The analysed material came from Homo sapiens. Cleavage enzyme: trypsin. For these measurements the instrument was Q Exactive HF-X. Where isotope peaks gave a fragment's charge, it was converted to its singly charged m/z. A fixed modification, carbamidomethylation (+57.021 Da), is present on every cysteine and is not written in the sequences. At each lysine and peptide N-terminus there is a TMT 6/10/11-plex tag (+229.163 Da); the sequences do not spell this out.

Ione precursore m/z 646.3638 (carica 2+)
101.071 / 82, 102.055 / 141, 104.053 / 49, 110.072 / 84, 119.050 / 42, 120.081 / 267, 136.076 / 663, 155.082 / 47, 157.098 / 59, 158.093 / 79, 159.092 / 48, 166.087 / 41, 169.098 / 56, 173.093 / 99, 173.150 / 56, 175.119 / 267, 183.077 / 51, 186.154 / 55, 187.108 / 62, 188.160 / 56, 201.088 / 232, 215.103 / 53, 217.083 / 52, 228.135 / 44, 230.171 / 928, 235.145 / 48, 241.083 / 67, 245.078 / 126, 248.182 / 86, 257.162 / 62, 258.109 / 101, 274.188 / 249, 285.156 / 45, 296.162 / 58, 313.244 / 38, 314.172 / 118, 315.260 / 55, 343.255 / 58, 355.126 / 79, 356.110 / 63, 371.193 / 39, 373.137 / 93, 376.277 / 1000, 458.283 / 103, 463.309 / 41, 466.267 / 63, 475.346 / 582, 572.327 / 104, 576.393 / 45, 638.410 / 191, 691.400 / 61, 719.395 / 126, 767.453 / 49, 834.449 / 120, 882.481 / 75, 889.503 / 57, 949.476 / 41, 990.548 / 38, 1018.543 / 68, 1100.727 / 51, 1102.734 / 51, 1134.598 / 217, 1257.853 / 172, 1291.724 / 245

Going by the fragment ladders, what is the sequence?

Precursor m/z = 646.3638, charge = 2+, neutral mass = 1290.713 Da.

y-ion ladder, read starting at the C-terminus, from H2O plus a proton (19.018):
y1 175.119: +156.101 = R
y2 274.188: +99.069 = V
y? 834.449: +560.261 = a gap, not read here
y? 949.476: +115.027 = D
Subtracting the last y ion from MH+: 342.24 = L/I with the terminal +229.16

b series read N-terminus first; origin at a proton (1.007):
b1 343.255: +342.248 = L/I with the terminal +229.16
b2 458.283: +115.028 = D
b3 572.327: +114.044 = N
b4 719.395: +147.068 = F
b6 889.503: +170.108 = perhaps A + V, or G + L/I (order unknown)
b7 1018.543: +129.040 = E
Remaining mass between the last b ion and MH+ - H2O: 255.17 = perhaps R + V (order unknown)

These steps get as far as LDNF{170.108}EVR, leaving the gaps open. Any L could be I.

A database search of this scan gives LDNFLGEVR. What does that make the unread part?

LG accounts for the 170.108 gap (calc. 170.106).
Peptide mass: 1290.713 Da (calculated).

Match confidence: near certain
Assignments: 102.055 [imm E]; 120.081 [imm F]; 158.093 [y1-NH3]; 175.119 [y1]; 230.171 [intact tag]; 257.162 [y2-NH3]; 274.188 [y2]; 315.260 [a1]; 343.255 [b1]; 458.283 [b2]; 572.327 [b3]; 691.400 [a4]; 719.395 [b4]; 834.449 [y7]; 889.503 [b6]; 949.476 [y8]; 990.548 [a7]; 1018.543 [b7]; 1291.724 [p]